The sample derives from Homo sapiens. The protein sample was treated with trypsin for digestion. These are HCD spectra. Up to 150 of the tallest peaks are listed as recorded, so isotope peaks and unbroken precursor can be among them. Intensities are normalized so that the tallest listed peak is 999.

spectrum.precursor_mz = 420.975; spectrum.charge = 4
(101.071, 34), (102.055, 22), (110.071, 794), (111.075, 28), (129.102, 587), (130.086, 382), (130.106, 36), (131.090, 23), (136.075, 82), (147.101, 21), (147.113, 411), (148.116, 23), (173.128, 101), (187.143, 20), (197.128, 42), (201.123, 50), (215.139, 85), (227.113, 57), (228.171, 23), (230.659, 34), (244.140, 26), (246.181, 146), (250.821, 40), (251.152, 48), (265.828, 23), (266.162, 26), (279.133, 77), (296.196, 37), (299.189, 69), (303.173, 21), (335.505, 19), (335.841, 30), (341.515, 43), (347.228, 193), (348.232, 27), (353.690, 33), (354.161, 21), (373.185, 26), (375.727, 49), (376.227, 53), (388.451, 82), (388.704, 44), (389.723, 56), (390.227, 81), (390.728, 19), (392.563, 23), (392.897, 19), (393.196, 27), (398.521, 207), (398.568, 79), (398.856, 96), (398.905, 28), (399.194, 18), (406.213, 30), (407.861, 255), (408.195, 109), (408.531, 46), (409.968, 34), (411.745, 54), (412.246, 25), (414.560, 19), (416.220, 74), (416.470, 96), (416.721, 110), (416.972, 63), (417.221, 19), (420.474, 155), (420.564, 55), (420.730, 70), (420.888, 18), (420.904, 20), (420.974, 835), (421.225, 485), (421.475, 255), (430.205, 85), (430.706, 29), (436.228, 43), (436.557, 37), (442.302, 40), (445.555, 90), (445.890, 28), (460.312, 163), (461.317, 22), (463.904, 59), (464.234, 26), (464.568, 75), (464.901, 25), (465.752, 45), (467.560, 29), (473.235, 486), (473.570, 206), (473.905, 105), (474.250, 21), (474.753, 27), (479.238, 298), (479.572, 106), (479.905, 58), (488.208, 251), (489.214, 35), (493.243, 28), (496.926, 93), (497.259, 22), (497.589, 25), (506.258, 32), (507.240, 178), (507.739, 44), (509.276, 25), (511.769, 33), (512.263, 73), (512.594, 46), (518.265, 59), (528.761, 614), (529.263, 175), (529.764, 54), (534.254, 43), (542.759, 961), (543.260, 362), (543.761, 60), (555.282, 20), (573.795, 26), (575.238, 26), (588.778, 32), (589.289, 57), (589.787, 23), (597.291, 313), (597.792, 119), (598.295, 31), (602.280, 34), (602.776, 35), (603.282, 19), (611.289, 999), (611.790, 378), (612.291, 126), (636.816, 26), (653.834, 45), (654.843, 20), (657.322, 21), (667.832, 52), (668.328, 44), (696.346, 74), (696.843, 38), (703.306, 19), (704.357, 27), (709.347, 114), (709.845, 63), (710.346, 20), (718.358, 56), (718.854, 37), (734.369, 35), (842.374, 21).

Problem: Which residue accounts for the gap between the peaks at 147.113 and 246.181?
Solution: Delta = 99.068; match: valine (V) (residue mass 99.068).

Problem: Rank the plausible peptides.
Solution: SREDSQRPGAHLTVK (prob. 99%)

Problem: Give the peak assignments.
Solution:
  101.07 immonium Q
  102.06 immonium E
  110.07 immonium H
  111.08 immonium H+i
  129.10 y1-H2O
  130.09 y1-NH3
  130.11 y1-H2O+i
  131.09 y1-NH3+i
  147.11 y1
  148.12 y1+i
  173.13 internal TV-CO
  187.14 internal LT-CO
  197.13 internal LT-H2O
  201.12 internal TV
  215.14 internal LT
  227.11 b2-NH3
  228.17 y2-H2O
  230.66 y4^2
  244.14 b2
  246.18 y2
  251.15 internal HL
  299.19 y5^2
  347.23 y3
  348.23 y3+i
  373.19 b3
  407.86 b11^3
  408.20 b11^3+i
  408.53 b11^3+2i
  411.75 y8^2
  412.25 y8^2+i
  416.47 p-H2O^4
  416.72 p-NH3^4
  416.97 p-NH3^4+i
  417.22 p-NH3^4+2i
  420.97 p^4
  421.23 p^4+i
  421.48 p^4+2i
  430.21 b7^2
  430.71 b7^2+i
  442.30 y4-H2O
  445.56 b12^3
  445.89 b12^3+i
  460.31 y4
  461.32 y4+i
  479.24 b13^3
  479.57 b13^3+i
  479.91 b13^3+2i
  488.21 b4
  489.21 b4+i
  507.24 b9^2
  507.74 b9^2+i
  512.26 b14^3
  512.59 b14^3+i
  542.76 b10^2
  543.26 b10^2+i
  543.76 b10^2+2i
  575.24 b5
  602.28 b11-H2O^2
  602.78 b11-NH3^2
  603.28 b11-NH3^2+i
  611.29 b11^2
  611.79 b11^2+i
  612.29 b11^2+2i
  667.83 b12^2
  668.33 b12^2+i
  703.31 b6
  709.35 b13-H2O^2
  709.85 b13-H2O^2+i
  710.35 b13-H2O^2+2i
  718.36 b13^2
  718.85 b13^2+i
  842.37 b7-NH3

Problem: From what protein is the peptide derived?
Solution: Heterogeneous nuclear ribonucleoprotein A1 (HNRNPA1, P09651), residues 91 to 105 (shared; other genes: 1).

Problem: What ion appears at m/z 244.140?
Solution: It is b2 at m/z 244.140: the first 2 residues (SR), charge 1+.

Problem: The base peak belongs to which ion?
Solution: The signal at m/z 611.289 is annotated b11^2: the first 11 residues (SREDSQRPGAH), charge 2+.

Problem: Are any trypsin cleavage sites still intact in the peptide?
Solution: 1 in total, after R2.